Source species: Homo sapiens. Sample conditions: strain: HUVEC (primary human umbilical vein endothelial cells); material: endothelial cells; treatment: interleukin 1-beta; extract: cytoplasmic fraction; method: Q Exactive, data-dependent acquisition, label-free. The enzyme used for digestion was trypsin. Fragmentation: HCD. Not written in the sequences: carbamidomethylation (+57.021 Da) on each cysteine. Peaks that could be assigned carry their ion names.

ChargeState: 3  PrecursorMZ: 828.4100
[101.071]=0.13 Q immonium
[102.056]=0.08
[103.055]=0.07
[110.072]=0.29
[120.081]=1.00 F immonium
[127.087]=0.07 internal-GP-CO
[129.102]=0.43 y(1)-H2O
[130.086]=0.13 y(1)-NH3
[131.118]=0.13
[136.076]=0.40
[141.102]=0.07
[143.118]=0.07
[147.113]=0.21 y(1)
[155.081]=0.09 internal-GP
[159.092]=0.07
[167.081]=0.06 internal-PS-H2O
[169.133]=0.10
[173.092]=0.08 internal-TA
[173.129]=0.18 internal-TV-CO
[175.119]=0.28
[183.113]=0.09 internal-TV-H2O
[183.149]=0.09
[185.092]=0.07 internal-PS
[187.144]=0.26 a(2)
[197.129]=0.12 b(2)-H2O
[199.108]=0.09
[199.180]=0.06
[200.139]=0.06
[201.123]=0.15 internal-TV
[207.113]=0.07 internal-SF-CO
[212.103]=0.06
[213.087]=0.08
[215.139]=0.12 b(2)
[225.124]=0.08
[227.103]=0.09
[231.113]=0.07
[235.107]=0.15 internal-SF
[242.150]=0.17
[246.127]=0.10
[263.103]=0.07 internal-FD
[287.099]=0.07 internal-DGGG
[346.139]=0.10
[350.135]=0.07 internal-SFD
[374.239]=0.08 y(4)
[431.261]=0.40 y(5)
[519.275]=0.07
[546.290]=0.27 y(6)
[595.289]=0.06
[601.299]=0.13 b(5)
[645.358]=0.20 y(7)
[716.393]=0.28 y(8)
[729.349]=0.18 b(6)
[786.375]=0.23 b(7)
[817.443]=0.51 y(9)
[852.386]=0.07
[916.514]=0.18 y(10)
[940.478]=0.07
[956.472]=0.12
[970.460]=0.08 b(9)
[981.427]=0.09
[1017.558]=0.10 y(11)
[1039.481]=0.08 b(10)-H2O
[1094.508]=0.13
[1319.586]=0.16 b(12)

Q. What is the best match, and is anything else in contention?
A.
* TLDRDQGPSSFDFTVTAVDGGGLK (99%)

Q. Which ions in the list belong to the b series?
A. b2, b5, b6, b7, b9 and b12.

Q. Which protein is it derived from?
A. Protocadherin-16 (DCHS1, Q96JQ0), residues 643 to 666.

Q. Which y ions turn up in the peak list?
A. y1, y4, y5, y6, y7, y8, y9, y10 and y11.